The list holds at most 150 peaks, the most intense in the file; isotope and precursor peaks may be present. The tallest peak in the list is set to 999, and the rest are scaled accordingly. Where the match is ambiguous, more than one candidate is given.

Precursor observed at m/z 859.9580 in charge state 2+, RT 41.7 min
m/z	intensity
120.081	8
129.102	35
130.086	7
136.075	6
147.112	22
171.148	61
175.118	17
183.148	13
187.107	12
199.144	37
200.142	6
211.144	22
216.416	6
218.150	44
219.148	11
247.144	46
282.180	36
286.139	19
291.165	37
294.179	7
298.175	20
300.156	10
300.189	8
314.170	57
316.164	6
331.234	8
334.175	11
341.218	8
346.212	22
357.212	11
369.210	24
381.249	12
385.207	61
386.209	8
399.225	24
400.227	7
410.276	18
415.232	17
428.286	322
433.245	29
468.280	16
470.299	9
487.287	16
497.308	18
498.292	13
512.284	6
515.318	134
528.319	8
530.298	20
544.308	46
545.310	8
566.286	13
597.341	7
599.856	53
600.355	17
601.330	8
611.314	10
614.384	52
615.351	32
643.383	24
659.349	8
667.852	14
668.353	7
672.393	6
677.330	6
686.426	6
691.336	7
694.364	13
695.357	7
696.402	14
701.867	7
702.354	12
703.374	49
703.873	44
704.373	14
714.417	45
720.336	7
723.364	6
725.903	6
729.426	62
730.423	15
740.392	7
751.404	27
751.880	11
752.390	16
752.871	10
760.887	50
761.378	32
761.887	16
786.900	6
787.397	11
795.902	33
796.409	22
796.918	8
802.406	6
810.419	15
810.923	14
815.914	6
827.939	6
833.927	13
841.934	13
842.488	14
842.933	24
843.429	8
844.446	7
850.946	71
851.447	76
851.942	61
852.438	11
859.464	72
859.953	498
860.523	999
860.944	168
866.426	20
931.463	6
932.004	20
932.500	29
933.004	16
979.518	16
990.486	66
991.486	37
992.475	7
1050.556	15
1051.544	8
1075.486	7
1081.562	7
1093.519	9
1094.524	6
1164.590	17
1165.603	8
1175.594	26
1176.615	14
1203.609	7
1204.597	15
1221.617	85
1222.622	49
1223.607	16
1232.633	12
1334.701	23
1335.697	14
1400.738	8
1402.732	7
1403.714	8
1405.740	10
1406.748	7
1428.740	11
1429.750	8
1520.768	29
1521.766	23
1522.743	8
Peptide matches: {"VVDALGNAIDGKGPVGSK with a sodium ion in place of a proton (+21.982 Da); the site is not settled": 0.90}
Measured neutral mass: 1717.901 Da
Labelled peaks:
147.112	y1
291.165	y3
487.287	y5
544.308	y6
729.426	y8
866.426	y9
979.518	y10
1050.556	y11
1164.590	y12
1221.617	y13
611.314	y13²⁺
1334.701	y14
667.852	y14²⁺
1405.740	y15
703.374	y15²⁺
1520.768	y16
760.887	y16²⁺
810.419	y17²⁺
199.144	b2
314.170	b3
385.207	b4
498.292	b5
740.392	b8
990.486	b10
1175.594	b12
1232.633	b13
1428.740	b15
786.900	b17²⁺
129.102	y1-H2O
130.086	y1-NH3
1203.609	y13-H2O
1204.597	y13-NH3
694.364	y15-H2O²⁺
751.880	y16-H2O²⁺
723.364	b8-NH3
171.148	a2
357.212	a4
470.299	a5
850.946	precursor-H2O²⁺
859.953	precursor²⁺
286.139	internal VDA
300.156	internal DAL
399.225	internal VDAL
386.209	b4 13C
400.227	internal VDAL 13C
545.310	y6 13C
668.353	y14²⁺ 13C
703.873	y15²⁺ 13C
704.373	y15²⁺ 13C2
730.423	y8 13C
787.397	b17²⁺ 13C
810.923	y17²⁺ 13C
851.447	precursor-H2O²⁺ 13C
851.942	precursor-H2O²⁺ 13C2
852.438	precursor-H2O²⁺ 13C3
991.486	b10 13C
1165.603	y12 13C
1222.622	y13 13C
1335.697	y14 13C
1406.748	y15 13C
1429.750	b15 13C
1521.766	y16 13C

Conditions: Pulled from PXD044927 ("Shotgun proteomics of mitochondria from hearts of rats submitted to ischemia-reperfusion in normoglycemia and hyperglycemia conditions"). Sample: Rattus norvegicus. Sample conditions: material: cardiac mitochondria; treatment: ex vivo ischemia-reperfusion; medium: hyperglycemic Krebs-Henseleit buffer. Protein digestion was performed with trypsin. Mass spectrometer used: Q Exactive HF.